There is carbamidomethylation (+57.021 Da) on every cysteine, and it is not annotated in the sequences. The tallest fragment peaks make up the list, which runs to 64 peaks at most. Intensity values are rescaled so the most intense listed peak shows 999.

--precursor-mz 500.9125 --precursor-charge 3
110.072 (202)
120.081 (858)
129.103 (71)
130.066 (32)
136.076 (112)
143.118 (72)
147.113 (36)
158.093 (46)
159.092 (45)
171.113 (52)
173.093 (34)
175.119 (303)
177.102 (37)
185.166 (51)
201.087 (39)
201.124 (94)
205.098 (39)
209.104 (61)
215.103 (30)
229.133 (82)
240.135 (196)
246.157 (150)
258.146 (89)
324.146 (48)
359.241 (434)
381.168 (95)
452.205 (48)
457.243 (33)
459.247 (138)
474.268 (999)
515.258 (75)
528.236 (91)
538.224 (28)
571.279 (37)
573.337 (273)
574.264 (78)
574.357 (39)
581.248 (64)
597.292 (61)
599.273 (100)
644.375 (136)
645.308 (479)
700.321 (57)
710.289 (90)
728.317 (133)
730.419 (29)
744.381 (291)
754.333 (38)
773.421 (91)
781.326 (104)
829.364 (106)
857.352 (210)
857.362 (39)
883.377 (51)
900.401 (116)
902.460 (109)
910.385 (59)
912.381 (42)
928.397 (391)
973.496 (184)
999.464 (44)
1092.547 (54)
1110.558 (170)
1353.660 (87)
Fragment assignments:
110.072 → imm(H)
120.081 → imm(F)
143.118 → AV-CO internal
158.093 → y1-NH3
159.092 → imm(W)
171.113 → AV internal
173.093 → AE-CO internal
175.119 → y1
177.102 → a2
201.087 → AE internal
205.098 → b2
209.104 → HA internal
215.103 → VD internal
229.133 → y2-NH3
246.157 → y2
324.146 → WH internal
359.241 → y3
381.168 → GWH internal
452.205 → GWHA internal
457.243 → y4-NH3
474.268 → y4
528.236 → b4
571.279 → a5
573.337 → y5
599.273 → b5
644.375 → y6
700.321 → a6
728.317 → b6
773.421 → y7
829.364 → a7
857.362 → b7
900.401 → a8
902.460 → y8
910.385 → b8-H2O
928.397 → b8
973.496 → y9
1092.547 → y10-H2O
1110.558 → y10
1353.660 → y12
Candidate: FGWHAEEAVDIAR
How sure: 0.99
Modified residues: none
Matched intensity: 70%
Cleavages seen: 12 of 12
Taxon: Enterobacter cloacae
Order not fixed by the main ion series: none

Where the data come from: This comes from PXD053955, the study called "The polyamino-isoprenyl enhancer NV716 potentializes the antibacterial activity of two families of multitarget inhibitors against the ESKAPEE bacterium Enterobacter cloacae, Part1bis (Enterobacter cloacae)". Source organism: Enterobacter cloacae. The sample: strain: ATCC 23355; material: cell lysate; extract: streptavidin enrichment of click-labelled proteins. Digestion: trypsin. Spectrometer: Q Exactive Plus. Where isotope peaks gave a fragment's charge, it was converted to its singly charged m/z.